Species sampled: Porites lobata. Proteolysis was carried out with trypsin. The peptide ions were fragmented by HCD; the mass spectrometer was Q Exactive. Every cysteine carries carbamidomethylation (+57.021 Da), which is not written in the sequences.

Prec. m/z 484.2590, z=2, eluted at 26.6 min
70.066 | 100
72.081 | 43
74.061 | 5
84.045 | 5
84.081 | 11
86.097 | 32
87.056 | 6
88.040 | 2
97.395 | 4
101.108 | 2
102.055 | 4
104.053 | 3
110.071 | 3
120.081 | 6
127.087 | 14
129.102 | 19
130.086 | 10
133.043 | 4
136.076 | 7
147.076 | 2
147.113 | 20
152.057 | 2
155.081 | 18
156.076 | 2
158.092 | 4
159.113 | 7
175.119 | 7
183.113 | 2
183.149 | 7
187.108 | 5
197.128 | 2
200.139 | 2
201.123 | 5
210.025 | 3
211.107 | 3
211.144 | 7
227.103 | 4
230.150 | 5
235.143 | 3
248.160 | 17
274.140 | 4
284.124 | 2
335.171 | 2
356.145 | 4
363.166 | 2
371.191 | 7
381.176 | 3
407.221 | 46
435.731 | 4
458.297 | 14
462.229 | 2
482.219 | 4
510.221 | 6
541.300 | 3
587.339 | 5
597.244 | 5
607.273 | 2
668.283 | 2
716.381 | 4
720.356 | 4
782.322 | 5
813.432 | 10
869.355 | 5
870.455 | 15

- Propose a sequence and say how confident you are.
  PGPEEPITK
Est. probability: 99%

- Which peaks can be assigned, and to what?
  imm P 70.07, y7++ 407.22, imm L/I 86.10, y1 147.11, y1-H2O 129.10, b2 155.08, y2 248.16, y8 870.46, a2 127.09, y4 458.30, imm K-NH3 84.08, y7 813.43, y1-NH3 130.09, int PI-CO 183.15, int PI 211.14, b5 510.22, y5 587.34, imm E-H2O 84.05, y2-H2O 230.15, imm T 74.06, int PEE 356.15, y6 716.38, y8++ 435.73, imm E 102.06, b7 720.36, int PE 227.10, b4 381.18, b4-H2O 363.17, imm K 101.11, int GPE 284.12, b6 607.27
Further peaks fit a co-eluting peptide: VSNADCFR, charge 2, m/z 484.72; its peaks: y1 175.12, b2 187.11, y3 482.22, y4 597.24, y5 668.28, y6 782.32, y7 869.36